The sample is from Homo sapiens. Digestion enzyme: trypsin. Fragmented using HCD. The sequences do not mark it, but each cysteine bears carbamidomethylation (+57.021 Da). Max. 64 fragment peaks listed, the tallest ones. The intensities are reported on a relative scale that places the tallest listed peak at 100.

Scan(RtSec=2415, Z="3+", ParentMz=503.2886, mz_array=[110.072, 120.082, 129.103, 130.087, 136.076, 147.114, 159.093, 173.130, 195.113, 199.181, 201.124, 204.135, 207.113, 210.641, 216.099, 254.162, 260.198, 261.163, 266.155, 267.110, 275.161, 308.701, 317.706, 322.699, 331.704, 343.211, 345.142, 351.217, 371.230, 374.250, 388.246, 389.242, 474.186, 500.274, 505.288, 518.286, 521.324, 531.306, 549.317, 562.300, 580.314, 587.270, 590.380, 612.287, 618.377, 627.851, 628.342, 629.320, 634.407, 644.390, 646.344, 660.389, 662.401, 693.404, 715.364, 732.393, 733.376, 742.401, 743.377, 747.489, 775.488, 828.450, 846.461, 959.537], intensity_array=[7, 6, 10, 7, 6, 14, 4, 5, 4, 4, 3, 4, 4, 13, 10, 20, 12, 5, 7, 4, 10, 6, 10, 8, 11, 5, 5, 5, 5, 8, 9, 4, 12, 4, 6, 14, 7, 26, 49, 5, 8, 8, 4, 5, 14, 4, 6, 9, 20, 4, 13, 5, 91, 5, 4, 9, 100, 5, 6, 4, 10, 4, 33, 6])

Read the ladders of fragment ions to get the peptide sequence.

The precursor appears at m/z 503.2886 with charge 3+; its neutral mass is 1506.844 Da.

y series, reading in from the C-terminus, initial value water plus a proton (19.018):
y1 147.114: +128.096 = K
y2 260.198: +113.084 = L/I
y3 389.242: +129.044 = possibly E
y4 518.286: +129.044 = E
y5 646.344: +128.058 = Q
y6 733.376: +87.032 = S
y7 846.461: +113.085 = L/I
y8 959.537: +113.076 = L/I
Whole peptide (MH+) minus the last y ion: 548.31 = a gap, not read here

From a start of one proton (1.007), the b ions read from the N-terminal end:
b2 254.162: +253.155 = possibly P + R (order not shown)
b3 351.217: +97.055 = P
b5 549.317: +198.100 = possibly P + T (order not shown)
b6 662.401: +113.084 = L/I
b7 775.488: +113.087 = L/I

Together the steps give [253.155]P[198.100]LLSQE[129.044]LK, with each open stretch written as its mass. Read L as L or I.

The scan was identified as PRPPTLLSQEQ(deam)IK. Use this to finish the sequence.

PR weighs 253.154, for the gap of 253.155.
PT weighs 198.100, for the gap of 198.100.
Q(deam) weighs 129.043, for the gap of 129.044.
The peptide's calculated mass is 1506.841 Da.

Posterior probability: 0.99
Matched peaks: {"129.103": "y1-H2O", "130.087": "y1-NH3", "147.114": "y1", "173.130": "internal LS-CO", "195.113": "internal PP", "201.124": "internal LS", "216.099": "internal SQ", "254.162": "b2", "260.198": "y2", "266.155": "b5-H2O^2", "275.161": "b5^2", "322.699": "b6-H2O^2", "331.704": "b6^2", "345.142": "internal SQE", "351.217": "b3", "371.230": "y3-H2O", "388.246": "b7^2", "389.242": "y3", "474.186": "internal SQEQ(deam)", "500.274": "y4-H2O", "518.286": "y4", "521.324": "a5", "531.306": "b5-H2O", "549.317": "b5", "627.851": "y11^2", "629.320": "y5-NH3", "634.407": "a6", "644.390": "b6-H2O", "646.344": "y5", "662.401": "b6", "715.364": "y6-H2O", "733.376": "y6", "747.489": "a7", "775.488": "b7", "828.450": "y7-H2O", "846.461": "y7", "959.537": "y8"}